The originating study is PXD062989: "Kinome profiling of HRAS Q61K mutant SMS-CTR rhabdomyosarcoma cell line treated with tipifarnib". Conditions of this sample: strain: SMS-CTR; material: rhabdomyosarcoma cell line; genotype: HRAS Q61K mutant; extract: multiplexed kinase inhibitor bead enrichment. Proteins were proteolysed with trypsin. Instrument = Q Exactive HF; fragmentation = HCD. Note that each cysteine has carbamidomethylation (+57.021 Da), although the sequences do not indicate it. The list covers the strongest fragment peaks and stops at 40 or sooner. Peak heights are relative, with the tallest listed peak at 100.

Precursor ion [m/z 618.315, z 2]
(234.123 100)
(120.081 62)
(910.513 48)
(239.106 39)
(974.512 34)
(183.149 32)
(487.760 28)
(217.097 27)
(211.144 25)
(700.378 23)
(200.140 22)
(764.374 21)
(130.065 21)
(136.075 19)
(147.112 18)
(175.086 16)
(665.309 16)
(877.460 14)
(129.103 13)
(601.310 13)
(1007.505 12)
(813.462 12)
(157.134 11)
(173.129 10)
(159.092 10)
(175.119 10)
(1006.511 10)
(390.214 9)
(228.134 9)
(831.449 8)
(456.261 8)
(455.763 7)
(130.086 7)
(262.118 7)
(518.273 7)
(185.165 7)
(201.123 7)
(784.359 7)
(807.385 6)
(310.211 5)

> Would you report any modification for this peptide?
Yes. Reportable: oxidation on M6.

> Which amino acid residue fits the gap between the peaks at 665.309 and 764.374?
The interval measures 99.065 and matches valine (V), residue mass 99.068.

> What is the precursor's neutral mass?
Take the m/z, subtract 1.00728, multiply what remains by 2, and you get 1234.615 Da.

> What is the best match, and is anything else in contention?
1) NFPLVM(ox)QGWK - 0.99

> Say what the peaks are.
147.112 y1+, 390.214 y3+, 518.273 y4+, 665.309 y5+, 764.374 y6+, 877.460 y7+, 974.512 y8+, 487.760 y8++, 262.118 b2+, 129.103 y1-H2O+, 130.086 y1-NH3+, 601.310 y5-CH4SO+, 700.378 y6-CH4SO+, 813.462 y7-CH4SO+, 910.513 y8-CH4SO+, 455.763 y8-CH4SO++, 234.123 a2+, 183.149 internal-PL-CO, 211.144 internal-PL, 310.211 internal-PLV, 120.081 Imm-F, 159.092 Imm-W, 456.261 y8-CH4SO++ M+1

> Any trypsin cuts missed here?
None were missed.

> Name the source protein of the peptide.
Aldehyde dehydrogenase X, mitochondrial (ALDH1B1, P30837), residues 186 to 195.